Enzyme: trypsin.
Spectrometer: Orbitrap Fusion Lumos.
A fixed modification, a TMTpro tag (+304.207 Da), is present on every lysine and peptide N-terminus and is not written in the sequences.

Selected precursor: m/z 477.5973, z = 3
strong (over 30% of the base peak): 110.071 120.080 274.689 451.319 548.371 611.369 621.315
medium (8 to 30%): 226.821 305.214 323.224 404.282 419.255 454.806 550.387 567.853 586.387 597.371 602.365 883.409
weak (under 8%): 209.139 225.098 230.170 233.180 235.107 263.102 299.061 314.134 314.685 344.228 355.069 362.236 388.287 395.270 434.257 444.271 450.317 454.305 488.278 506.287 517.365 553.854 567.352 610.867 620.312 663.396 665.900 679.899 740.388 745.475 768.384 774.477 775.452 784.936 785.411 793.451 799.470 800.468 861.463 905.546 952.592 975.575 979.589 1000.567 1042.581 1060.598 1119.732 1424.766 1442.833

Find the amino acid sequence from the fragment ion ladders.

The uncharged mass of the precursor at m/z 477.5973 (3+) is 1429.770 Da.

Reading the y ions from the C-terminus, with water plus a proton (19.018) as the start:
y1 451.319: +432.301 = K(+304.21)
y2 548.371: +97.052 = P
y3 663.396: +115.025 = D
Step from the last y ion to MH+: 767.38 = unidentified residues

b fragments, read from the N-terminus, starting with one proton (1.007):
b1 362.236: +361.229 = G with the terminal +304.21
b2 419.255: +57.019 = G
b3 506.287: +87.032 = S
b4 621.315: +115.028 = D
b5 768.384: +147.069 = F
b6 883.409: +115.025 = D
Delta (MH+ - H2O - last b): 529.36 = tentatively K(+304.21) + P, order unknown

The spectrum matches GGSDFDPK, whose calculated mass is 1429.770 Da.

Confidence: 0.99
Ions assigned:
120.080	immonium F
235.107	internal DF-CO
263.102	internal DF
274.689	y2++
305.214	cleaved tag
362.236	b1+
419.255	b2+
451.319	y1+
488.278	b3-H2O+
506.287	b3+
548.371	y2+
621.315	b4+
663.396	y3+
740.388	a5+
768.384	b5+
883.409	b6+